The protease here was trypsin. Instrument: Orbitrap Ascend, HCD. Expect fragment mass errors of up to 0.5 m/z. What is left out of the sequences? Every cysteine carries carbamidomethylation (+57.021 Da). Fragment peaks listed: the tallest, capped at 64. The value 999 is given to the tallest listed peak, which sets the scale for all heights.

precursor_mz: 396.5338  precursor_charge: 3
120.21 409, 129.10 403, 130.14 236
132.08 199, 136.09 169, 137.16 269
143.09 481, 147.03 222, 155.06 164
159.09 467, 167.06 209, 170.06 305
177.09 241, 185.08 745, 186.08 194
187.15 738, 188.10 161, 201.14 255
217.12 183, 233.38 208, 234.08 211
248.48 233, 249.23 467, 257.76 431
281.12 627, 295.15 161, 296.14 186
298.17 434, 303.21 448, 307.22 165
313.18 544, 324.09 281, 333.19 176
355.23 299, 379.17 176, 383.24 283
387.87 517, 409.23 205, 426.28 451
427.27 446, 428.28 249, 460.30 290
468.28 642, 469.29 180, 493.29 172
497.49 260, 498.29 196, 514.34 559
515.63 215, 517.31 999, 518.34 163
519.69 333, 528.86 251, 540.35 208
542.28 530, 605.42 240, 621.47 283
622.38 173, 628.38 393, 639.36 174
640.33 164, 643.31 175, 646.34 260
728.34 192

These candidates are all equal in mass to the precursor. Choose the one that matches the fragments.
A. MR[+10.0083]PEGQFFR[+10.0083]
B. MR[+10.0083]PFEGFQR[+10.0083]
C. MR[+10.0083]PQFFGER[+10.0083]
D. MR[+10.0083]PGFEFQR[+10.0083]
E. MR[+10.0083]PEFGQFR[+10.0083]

(B)

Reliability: firm
Marked peaks: 120.21 (immonium F), 185.08 (y1), 295.15 (y2-H2O), 296.14 (y2-NH3), 298.17 (b2), 313.18 (y2), 460.30 (y3), 493.29 (b8-H2O++), 517.31 (y4), 518.34 (y4 13C), 528.86 (y8++), 542.28 (b4), 646.34 (y5), 728.34 (b6)